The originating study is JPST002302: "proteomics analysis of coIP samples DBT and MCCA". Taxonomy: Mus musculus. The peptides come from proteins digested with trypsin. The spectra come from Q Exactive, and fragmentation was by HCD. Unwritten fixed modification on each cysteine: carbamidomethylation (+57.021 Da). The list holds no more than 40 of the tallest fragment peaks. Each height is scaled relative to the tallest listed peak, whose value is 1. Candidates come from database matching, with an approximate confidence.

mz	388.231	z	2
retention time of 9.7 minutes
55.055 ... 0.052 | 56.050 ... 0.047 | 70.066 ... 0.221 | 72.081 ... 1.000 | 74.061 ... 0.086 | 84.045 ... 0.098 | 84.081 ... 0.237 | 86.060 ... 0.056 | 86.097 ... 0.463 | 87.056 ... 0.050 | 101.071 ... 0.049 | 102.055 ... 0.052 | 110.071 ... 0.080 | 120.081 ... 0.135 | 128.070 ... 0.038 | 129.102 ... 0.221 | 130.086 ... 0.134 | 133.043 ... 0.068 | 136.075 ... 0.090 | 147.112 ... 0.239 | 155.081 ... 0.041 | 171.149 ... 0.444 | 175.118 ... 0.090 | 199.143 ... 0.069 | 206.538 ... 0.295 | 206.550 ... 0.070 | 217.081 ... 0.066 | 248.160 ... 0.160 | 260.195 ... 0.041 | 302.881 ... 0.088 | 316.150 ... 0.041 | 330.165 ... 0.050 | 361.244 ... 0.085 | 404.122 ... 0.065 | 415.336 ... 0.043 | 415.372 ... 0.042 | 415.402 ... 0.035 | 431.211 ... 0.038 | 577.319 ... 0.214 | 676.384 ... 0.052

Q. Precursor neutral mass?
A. M = (m/z − 1.00728) × 2 = 774.447 Da.

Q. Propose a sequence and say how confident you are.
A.
- VVESLTK (prob. 95%)

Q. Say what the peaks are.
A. immonium V (72.08), immonium T (74.06), immonium E-H2O (84.05), immonium K-NH3 (84.08), immonium L/I (86.10), immonium E (102.06), y1-H2O (129.10), y1-NH3 (130.09), y1 (147.11), a2 (171.15), b2 (199.14), internal-ES (217.08), y2 (248.16), internal-VES (316.15), internal-ESL (330.17), y3 (361.24), internal-ESLT (431.21), y5 (577.32), y6 (676.38)

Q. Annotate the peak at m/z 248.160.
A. Ion: y2. m/z: 248.160. Corresponds to the last 2 residues (TK), charge 1+.

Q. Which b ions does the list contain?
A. b2.